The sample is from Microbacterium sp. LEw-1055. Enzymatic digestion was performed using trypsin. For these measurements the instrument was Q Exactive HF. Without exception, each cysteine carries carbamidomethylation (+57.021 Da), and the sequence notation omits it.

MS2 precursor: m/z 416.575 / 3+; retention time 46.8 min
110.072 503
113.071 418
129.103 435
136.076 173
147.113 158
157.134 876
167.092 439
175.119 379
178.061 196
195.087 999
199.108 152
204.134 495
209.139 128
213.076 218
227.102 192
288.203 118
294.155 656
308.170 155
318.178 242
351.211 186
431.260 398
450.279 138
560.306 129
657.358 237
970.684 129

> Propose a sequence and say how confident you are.
AIGHVLPELNGK (prob. 0.99)

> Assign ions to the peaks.
157.134 = a2 | 294.155 = internal-GHV | 110.072 = imm(H) | 204.134 = y2 | 129.103 = y1-H2O | 431.260 = y4 | 318.178 = y3 | 657.358 = y6 | 147.113 = y1 | 308.170 = internal-IGH | 560.306 = y5

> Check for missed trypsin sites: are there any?
None.

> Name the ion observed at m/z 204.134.
The annotation at m/z 204.134 is y2, which stands for the last 2 residues (GK), charge 1+.

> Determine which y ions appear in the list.
y1, y2, y3, y4, y5 and y6.